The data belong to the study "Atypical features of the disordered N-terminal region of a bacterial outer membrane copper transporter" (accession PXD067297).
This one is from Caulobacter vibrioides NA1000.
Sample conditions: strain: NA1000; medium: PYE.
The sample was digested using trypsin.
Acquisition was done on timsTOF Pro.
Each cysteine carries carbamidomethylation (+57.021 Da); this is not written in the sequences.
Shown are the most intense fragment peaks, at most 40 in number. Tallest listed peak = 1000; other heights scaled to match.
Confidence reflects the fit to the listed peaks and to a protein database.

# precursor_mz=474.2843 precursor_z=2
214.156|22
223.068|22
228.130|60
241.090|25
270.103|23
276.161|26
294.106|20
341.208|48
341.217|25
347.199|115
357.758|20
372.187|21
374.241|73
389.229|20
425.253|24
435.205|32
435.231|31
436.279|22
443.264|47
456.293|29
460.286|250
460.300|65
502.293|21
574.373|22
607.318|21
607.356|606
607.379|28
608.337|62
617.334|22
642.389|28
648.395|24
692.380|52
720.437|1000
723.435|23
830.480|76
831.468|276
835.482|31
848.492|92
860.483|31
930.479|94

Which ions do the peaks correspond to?
228.130 b2; 276.161 y2; 341.217 b3; 347.199 y3; 374.241 int. LFL; 443.264 y4-NH3; 460.286 y4; 607.356 y5; 720.437 y6; 830.480 y7-H2O; 831.468 y7-NH3; 848.492 y7

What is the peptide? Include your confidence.
VQLFLATR
Assignment confidence: 99%

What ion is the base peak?
The identity of the m/z 720.437 peak is y6: the last 6 residues (LFLATR), charge 1+.

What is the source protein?
Bacterial ceramide synthase (bcerS, A0A0H3C8X0), residues 63 to 70.

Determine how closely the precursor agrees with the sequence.
We calculate m/z 474.2873, so the error is -6.3 ppm.